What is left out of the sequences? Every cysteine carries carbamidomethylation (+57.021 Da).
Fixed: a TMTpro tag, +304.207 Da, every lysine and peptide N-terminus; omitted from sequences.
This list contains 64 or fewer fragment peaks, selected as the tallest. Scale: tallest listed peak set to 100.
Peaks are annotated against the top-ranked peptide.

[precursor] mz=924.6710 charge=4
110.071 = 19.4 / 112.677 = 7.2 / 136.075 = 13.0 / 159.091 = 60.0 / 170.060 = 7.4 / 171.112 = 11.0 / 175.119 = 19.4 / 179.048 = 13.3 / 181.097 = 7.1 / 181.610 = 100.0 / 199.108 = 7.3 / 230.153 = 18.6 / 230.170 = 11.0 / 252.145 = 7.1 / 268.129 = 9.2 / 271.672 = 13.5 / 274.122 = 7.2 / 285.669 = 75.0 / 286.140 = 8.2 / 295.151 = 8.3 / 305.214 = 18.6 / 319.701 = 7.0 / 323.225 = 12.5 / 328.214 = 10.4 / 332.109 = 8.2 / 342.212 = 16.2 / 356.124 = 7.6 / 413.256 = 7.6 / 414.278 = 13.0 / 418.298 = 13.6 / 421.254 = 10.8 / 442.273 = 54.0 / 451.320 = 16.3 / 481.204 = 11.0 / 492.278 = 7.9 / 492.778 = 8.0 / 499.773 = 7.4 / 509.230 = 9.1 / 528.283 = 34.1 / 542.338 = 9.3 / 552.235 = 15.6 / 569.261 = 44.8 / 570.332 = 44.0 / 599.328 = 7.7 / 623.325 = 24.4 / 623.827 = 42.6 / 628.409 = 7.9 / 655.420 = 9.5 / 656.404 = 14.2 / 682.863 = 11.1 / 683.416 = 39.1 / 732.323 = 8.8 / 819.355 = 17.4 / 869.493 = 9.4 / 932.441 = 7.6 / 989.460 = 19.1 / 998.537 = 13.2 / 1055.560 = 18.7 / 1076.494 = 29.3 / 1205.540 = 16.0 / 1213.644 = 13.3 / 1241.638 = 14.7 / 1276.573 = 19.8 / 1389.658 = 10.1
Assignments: y1 175.12, y4 569.26, y5 732.32, y6 819.36, y7 932.44, y8 989.46, y9 1076.49, y10 1205.54, y11 1276.57, y12 1389.66, b1 442.27, b2 570.33, b2++ 285.67, b3 683.42, b3++ 342.21, b4 869.49, b5 998.54, b5++ 499.77, b6 1055.56, b6++ 528.28, b7 1241.64, y2-NH3 295.15, y4-NH3 552.24, a1 414.28, a2 542.34, a3 655.42, a7 1213.64, int GL 171.11, int PT-H2O 181.10, int PT 199.11, int PTS-H2O 268.13, int CL 274.12, int PTS 286.14, int TDD 332.11, imm. H 110.07, imm. Y 136.08, imm. W 159.09, cleaved tag 305.21
Candidates, best first: {"HQLWEGWPTSATDDSMCLAESGLSYPCHR": 0.99}
Modifications: only the fixed ones
Elemental formula: C153[13C]7H236N42[15N]2O51S3
Matched intensity: 65%
Backbone bonds with an ion: 17 of 28
Source protein: FAS-associated factor 1 (FAF1, Q9UNN5)
Protein's organism: Homo sapiens
Measured neutral mass: 3694.655 Da

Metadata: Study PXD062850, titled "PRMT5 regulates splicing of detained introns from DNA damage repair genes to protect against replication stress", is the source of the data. Material from Homo sapiens was analysed. Urea lysis, reduction and alkylation, chloroform-methanol precipitation, LysC/trypsin digestion, TMT labelling, basic pH reversed-phase fractionation (96 concatenated to 24, 12 analysed), LC-MS/MS on Orbitrap Eclipse. Sample details: material: Merkel cell carcinoma cells. The digest was prepared with trypsin. The instrument was Orbitrap Eclipse, and the fragmentation method was HCD.